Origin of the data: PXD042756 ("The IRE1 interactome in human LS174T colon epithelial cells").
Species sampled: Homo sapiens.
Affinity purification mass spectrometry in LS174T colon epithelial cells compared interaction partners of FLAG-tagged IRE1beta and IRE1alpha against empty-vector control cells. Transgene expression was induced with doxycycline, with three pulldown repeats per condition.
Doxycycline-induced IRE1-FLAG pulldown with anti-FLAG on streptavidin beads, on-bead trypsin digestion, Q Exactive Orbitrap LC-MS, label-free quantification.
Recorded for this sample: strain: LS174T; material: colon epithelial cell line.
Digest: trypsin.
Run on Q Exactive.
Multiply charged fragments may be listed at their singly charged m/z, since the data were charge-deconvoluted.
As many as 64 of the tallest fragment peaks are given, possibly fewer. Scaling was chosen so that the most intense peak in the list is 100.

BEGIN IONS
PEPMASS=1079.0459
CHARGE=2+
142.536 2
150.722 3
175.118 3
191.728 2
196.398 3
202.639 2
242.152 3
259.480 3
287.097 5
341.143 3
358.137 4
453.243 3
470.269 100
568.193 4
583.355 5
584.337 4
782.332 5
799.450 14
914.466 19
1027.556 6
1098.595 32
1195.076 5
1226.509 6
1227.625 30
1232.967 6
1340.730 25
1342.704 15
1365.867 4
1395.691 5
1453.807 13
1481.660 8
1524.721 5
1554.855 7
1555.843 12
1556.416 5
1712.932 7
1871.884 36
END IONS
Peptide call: DGNASGTTLLEALDCILPPTR, very high, 99%
Mods: none
Molecular formula: C91H153N25O33S
Theoretical neutral mass: 2156.0783 Da
Error: -0.5 ppm
Intensity explained: 66%
Measured neutral mass: 2156.077 Da
Peak annotations:
y1 175.118
b3 287.097
b4 358.137
y4-NH3 453.243
y4 470.269
y5 583.355
y7 799.450
y8 914.466
y9 1027.556
y10 1098.595
y11 1227.625
y12 1340.730
y13 1453.807
y14 1554.855
y16 1712.932